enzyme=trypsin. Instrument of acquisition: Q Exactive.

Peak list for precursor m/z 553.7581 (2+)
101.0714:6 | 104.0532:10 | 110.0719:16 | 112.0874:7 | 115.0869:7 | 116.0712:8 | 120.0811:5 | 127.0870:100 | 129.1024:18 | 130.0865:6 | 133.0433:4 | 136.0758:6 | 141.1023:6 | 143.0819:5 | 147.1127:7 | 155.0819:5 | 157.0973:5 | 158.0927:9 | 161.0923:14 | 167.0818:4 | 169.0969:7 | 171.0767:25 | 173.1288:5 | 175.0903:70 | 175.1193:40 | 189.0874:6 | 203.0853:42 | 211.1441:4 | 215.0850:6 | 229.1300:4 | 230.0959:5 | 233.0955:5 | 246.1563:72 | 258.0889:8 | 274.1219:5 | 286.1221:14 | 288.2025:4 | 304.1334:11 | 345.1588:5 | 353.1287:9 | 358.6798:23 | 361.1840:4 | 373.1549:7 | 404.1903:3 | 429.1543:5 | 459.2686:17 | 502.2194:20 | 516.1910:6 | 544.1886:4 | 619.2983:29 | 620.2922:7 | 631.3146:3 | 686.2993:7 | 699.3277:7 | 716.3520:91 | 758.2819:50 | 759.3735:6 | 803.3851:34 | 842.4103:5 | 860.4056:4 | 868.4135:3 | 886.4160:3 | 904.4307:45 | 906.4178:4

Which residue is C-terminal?
Arginine, i.e. R.

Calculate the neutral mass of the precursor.
With 1.00728 as the proton mass, (m/z − 1.00728) × 2 = 1105.502 Da.

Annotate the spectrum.
175.12  y1 +R
288.20  y2 +I
459.27  y4 +GN
619.30  y5 +C[Carbamidomethyl]
716.35  y6 +P
358.68  y6++
803.39  y7 +S
904.43  y8 +T
203.09  b2 +AM
304.13  b3 +T
158.09  y1-NH3
699.33  y6-NH3
886.42  y8-H2O
286.12  b3-H2O
373.15  b4-H2O
175.09  a2
161.09  TS-CO internal
171.08  TS-H2O internal
189.09  TS internal
215.09  MT-H2O internal
230.10  PC[Carbamidomethyl]-CO internal
233.10  MT internal
258.09  PC[Carbamidomethyl] internal
429.15  PC[Carbamidomethyl]GN internal
104.05  Imm-M
112.09  Imm-R-NH3
133.04  Imm-C(cam)

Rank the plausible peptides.
AMTSPC[Carbamidomethyl]GNIR
Conf.: 0.99

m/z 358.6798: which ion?
m/z 358.6798 is assigned as y6++, that is, the last 6 residues (PCGNIR), charge 2+.